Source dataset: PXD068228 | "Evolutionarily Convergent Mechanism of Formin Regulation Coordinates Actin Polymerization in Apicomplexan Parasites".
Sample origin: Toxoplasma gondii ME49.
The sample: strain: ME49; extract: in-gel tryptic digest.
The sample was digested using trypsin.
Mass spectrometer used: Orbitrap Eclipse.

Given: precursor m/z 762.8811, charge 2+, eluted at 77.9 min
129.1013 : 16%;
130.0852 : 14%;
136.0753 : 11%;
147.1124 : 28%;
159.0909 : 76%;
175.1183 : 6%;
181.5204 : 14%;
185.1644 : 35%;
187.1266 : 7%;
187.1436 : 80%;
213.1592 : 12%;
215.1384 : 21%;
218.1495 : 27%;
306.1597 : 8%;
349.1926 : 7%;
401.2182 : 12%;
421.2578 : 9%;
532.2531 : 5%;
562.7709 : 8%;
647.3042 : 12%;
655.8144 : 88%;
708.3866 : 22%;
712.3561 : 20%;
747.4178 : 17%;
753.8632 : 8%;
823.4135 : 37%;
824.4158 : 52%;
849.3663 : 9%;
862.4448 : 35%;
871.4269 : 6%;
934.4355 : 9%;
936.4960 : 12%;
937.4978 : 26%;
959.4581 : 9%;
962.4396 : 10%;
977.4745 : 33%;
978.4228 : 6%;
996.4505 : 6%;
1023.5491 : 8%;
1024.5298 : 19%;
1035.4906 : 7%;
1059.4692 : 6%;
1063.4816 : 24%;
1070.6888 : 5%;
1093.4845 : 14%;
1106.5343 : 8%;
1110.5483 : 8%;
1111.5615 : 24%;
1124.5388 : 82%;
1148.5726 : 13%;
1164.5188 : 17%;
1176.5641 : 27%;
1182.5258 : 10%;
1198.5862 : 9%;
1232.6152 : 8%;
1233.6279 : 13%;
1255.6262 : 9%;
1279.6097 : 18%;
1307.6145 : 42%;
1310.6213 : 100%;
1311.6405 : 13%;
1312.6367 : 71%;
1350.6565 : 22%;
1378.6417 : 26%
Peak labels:
147.1124: y1
218.1495: y2
349.1926: y3
747.4178: y6
862.4448: y7
977.4745: y8
1124.5388: y9
562.7709: y9^2
1310.6213: y10
655.8144: y10^2
712.3561: y11^2
215.1384: b2
401.2182: b3
934.4355: b7
1063.4816: b8
532.2531: b8^2
1176.5641: b9
1307.6145: b10
1378.6417: b11
129.1013: y1-18
130.0852: y1-17
959.4581: y8-18
1106.5343: y9-18
647.3042: y10-17^2
187.1436: a2
1035.4906: a8
1148.5726: a9
1279.6097: a10
1350.6565: a11
753.8632: prec-18^2
159.0909: Imm-W
Potential peptides:
  TLWFDDRELMAK (high)
Modifications: none
Molecular formula: C69H105N17O20S
Monoisotopic mass: 1523.7442 Da
Precursor mass error: +2.2 ppm
Matched intensity: 63%
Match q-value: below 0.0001
From protein: Rhoptry neck protein 2 (RON2, B6KV60)
Species: Toxoplasma gondii
Neutral mass: 1523.748 Da
Order not fixed by the main ion series: none